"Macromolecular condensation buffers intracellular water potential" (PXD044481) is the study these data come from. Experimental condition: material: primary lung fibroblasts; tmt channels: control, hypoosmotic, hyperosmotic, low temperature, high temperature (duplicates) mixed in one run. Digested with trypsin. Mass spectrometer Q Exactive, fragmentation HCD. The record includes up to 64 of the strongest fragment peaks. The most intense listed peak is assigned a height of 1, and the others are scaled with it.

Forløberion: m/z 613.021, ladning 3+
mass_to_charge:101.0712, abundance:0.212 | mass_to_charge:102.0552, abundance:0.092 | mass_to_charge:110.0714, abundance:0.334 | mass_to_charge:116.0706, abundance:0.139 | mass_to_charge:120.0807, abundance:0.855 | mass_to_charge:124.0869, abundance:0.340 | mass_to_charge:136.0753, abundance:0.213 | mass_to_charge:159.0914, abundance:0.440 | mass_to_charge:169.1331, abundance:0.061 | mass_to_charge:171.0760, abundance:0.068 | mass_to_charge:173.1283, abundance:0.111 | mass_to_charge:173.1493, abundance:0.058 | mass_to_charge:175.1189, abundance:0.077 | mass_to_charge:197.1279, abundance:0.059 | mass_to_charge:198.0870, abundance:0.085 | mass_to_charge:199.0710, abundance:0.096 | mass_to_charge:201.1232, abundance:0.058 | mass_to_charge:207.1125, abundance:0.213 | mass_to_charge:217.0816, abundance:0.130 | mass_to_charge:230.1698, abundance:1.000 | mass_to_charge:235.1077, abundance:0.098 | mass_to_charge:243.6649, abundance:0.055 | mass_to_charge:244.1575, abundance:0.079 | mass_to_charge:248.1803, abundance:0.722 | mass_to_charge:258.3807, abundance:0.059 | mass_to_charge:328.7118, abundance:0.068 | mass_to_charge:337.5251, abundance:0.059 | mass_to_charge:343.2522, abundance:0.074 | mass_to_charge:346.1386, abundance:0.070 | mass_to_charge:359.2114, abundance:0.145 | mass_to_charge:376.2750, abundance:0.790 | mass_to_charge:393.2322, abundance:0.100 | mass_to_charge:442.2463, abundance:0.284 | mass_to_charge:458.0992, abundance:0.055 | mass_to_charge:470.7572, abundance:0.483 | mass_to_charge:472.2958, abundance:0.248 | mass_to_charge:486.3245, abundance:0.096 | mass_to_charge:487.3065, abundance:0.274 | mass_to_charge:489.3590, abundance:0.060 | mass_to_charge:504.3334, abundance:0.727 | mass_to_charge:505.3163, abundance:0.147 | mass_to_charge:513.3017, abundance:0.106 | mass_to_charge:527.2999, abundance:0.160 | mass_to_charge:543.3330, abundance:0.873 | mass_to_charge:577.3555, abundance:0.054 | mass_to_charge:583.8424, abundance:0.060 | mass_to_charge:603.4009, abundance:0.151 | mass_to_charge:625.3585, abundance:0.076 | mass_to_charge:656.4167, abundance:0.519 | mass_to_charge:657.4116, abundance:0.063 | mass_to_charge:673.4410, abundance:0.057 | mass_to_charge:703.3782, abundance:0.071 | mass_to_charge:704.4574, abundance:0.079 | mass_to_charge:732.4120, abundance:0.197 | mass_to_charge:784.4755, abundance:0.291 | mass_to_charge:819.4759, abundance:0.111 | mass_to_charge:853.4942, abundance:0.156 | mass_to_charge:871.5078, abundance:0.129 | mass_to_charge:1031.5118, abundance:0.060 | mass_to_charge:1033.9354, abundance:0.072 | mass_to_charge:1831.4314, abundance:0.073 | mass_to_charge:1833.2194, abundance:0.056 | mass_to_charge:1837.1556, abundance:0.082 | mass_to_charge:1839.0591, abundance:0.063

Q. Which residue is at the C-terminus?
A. Lysine, i.e. K.

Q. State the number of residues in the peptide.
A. Peptide length = 12 residues.

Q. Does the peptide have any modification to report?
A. Yes. Modification list: a TMT 6/10/11-plex tag on the N-terminus and a TMT 6/10/11-plex tag on K12.

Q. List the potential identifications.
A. (+229.16)-ELALQSFDTVQK(+229.16) (prob. 99%)

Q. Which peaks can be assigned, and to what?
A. 101.07: immonium Q; 102.06: immonium E; 120.08: immonium F; 173.13: internal TV-CO; 199.07: internal DT-H2O; 201.12: internal TV; 207.11: internal SF-CO; 217.08: internal DT; 230.17: tag ion; 235.11: internal SF; 244.16: y2-NH3^2; 359.21: b1; 376.28: y1; 472.30: b2; 486.32: y2-H2O; 487.31: y2-NH3; 504.33: y2; 543.33: b3; 603.40: y3; 656.42: b4; 784.48: b5; 819.48: y5; 853.49: b6-H2O; 871.51: b6

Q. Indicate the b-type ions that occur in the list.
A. b1, b2, b3, b4, b5 and b6.